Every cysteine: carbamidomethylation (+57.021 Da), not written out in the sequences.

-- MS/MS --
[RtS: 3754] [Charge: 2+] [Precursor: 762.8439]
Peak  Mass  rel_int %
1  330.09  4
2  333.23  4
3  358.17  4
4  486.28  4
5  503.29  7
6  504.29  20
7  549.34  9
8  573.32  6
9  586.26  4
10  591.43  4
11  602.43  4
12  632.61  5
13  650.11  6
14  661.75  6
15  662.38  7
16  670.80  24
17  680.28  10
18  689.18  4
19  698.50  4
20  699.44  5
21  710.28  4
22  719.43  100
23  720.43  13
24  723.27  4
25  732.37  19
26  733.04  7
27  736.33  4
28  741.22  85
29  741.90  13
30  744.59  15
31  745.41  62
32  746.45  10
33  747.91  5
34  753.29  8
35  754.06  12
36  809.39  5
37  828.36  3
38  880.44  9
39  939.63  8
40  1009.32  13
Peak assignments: 333.23: y2 +WK | 549.34: y4 +SE | 680.28: y5 +M | 809.39: y6 +E | 880.44: y7 +A | 1009.32: y8 +E | 670.80: y10^2 +CK[+43.0058] | 699.44: b6-NH3 | 828.36: b7-NH3 | 754.06: prec-H2O^2
Rank 1: LACK[+43.0058]EAEMSEWK
Match confidence: favoured
Next best: [+43.0058]-LACKEAEMSEWK [outside chance]
These differ only in where the modification sits.
Organism: Bacillus subtilis

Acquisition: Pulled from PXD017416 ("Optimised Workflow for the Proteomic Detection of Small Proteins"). The sample derives from Bacillus subtilis subsp. subtilis str. 168. Sample conditions: strain: 168 trp+; material: cells; extract: Lys-C digest; method: LTQ Orbitrap Elite, CID. Ion dissociation was performed by CID. Low-resolution MS/MS; allow 0.5 m/z on fragment masses.